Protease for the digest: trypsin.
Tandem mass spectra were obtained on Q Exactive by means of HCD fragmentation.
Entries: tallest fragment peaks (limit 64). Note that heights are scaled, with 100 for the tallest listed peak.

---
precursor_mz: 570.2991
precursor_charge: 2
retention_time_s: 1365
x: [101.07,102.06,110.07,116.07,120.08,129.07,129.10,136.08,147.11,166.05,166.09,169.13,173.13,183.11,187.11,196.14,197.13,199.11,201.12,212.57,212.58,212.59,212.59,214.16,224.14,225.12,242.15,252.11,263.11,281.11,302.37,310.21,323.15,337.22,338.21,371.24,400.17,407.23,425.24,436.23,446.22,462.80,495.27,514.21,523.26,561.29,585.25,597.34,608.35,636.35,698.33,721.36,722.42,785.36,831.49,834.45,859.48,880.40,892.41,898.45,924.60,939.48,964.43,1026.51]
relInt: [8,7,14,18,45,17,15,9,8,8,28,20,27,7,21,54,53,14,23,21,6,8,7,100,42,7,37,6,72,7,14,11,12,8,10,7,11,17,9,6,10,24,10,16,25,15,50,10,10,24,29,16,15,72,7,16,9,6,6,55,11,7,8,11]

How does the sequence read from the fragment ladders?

At charge 2+, a precursor m/z of 570.2991 gives a neutral mass of 1138.584 Da.

We read the y series from the C-terminus, starting from water plus a proton (19.018):
y1 166.05: +147.03 = M(+15.99)
y2 263.11: +97.06 = P
y3 400.17: +137.06 = H
y4 514.21: +114.04 = N
y5 585.25: +71.04 = A
y6 698.33: +113.08 = L/I
y7 785.36: +87.03 = S
y8 898.45: +113.09 = L/I
The whole peptide (MH+) lies 241.14 above the last y ion, matching a gap that fits L/I + Q (order open)

That gives {241.14}LSLANHPM[Oxidation]; these steps do not settle the rest. I and L are not distinguished.

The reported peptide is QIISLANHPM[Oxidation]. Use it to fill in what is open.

QI accounts for the 241.14 gap (calc. 241.143).
Whole peptide: calculated 1138.580 Da, measured 1138.584.

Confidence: 99%
Identified fragments:
a2: 214.16
y2: 263.11
y7: 785.36
y8: 898.45
y5: 585.25
b2-H2O: 224.14
b2: 242.15
y6: 698.33
int. IS-CO: 173.13
int. IS: 201.12
y4: 514.21
y8-CH4SO: 834.45
y7-CH4SO: 721.36
b7-H2O: 722.42
precursor-H2O++: 561.29
imm H: 110.07
y2-CH4SO: 199.11
int. ANH: 323.15
y3: 400.17
b3-NH3: 338.21
b8-H2O: 859.48
b4-NH3: 425.24
a1: 101.07
y1: 166.05
b3-H2O: 337.22
int. IS-H2O: 183.11
b2-NH3: 225.12
y1-CH4SO: 102.06
int. NH: 252.11
int. LANH: 436.23